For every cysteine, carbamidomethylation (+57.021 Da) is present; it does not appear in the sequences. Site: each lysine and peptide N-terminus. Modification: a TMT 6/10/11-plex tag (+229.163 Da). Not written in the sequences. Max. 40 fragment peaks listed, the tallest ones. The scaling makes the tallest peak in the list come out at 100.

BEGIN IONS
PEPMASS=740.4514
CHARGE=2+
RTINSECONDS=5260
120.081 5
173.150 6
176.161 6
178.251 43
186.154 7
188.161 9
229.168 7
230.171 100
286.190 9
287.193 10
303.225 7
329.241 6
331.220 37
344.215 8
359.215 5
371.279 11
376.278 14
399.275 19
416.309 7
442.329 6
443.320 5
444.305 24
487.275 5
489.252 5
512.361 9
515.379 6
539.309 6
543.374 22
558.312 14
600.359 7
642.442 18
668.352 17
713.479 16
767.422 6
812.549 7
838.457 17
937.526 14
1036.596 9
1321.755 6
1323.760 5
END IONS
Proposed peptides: {"TIVVAVEM(diox)K": "90%"}
Chemical formula: C60[13C]8H120N12[15N]2O19S
Theoretical neutral mass: 1478.8784 Da
Mass error: +6.7 ppm
Matched intensity: 60%
Cleavages seen: 8 of 8
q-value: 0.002
Protein match: Small ribosomal subunit protein uS17 (rpsQ, B8G1X5)
Position in protein: 21-29
Stretches of unproven order: none
Peaks accounted for: 376.28: y1; 539.31: y2; 668.35: y3; 767.42: y4; 838.46: y5; 937.53: y6; 1036.60: y7; 331.22: b1; 444.31: b2; 543.37: b3; 642.44: b4; 713.48: b5; 812.55: b6; 303.23: a1; 416.31: a2; 515.38: a3; 230.17: whole tag

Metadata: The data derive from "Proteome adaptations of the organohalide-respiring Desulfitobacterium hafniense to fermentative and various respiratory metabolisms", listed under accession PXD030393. Organism: Desulfitobacterium hafniense DCB-2. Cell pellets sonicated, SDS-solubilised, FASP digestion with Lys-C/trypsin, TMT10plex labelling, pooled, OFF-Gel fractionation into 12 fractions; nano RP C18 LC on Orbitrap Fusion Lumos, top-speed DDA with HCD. The sample: strain: DCB-2; material: cells; extract: OFF-Gel peptide fraction; fraction: 07. The enzyme used for digestion was trypsin. Instrument and fragmentation method: Orbitrap Fusion Lumos, HCD.